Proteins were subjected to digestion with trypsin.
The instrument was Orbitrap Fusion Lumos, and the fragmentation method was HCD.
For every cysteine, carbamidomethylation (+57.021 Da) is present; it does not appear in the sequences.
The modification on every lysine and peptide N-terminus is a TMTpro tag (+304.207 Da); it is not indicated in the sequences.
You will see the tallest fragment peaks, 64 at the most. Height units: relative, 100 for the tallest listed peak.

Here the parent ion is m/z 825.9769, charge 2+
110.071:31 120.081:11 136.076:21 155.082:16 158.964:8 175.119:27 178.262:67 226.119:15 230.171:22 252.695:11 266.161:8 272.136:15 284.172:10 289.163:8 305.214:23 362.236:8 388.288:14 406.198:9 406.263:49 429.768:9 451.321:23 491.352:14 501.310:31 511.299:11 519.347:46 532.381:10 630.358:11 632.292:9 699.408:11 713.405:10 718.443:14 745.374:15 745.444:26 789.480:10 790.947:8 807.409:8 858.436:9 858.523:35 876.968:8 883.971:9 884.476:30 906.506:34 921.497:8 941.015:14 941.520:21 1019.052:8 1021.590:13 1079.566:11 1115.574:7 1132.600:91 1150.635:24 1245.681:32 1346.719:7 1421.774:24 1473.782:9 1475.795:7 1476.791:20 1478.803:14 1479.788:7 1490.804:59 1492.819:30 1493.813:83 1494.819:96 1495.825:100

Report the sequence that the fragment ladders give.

The neutral mass of the precursor (m/z 825.9769, 2+) is 1649.939 Da.

y series (read from the C-terminus; start 19.018, water plus a proton):
y1 175.119: +156.101 = R
y2 289.163: +114.044 = N
y4 501.310: +212.147 = a gap that could be L/I + V
y5 630.358: +129.048 = E
y7 906.506: +276.148 = a gap that could be L/I + Y
y9 1132.600: +226.094 = a gap that could be E + P
y10 1245.681: +113.081 = L/I
End of the y ladder to MH+: 405.27 = T with the terminal +304.21

Series: b; read from: N-terminus; start: a proton (1.007):
b1 406.263: +405.256 = T with the terminal +304.21
b2 519.347: +113.084 = L/I
b4 745.444: +226.097 = a gap that could be E + P
b5 858.523: +113.079 = L/I
b6 1021.590: +163.067 = Y
b7 1150.635: +129.045 = E

Partial sequence: TL[226.097 Da]LYE[212.147 Da]NR. L stands for leucine or isoleucine, which have the same mass.

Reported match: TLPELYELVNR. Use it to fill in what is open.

The gap of 226.097 is PE, calculated 226.095.
The gap of 212.147 is LV, calculated 212.152.
The whole peptide comes to 1649.931 Da, against 1649.939 measured.

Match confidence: 99%
Marked peaks:
175.119,y1
289.163,y2
501.310,y4
630.358,y5
906.506,y7
1132.600,y9
1245.681,y10
406.263,b1
519.347,b2
745.444,b4
858.523,b5
1021.590,b6
1150.635,b7
272.136,y2-NH3
1115.574,y9-NH3
491.352,a2
406.198,int ELY
632.292,int PELYE
745.374,int PELYEL
136.076,immonium Y
305.214,intact tag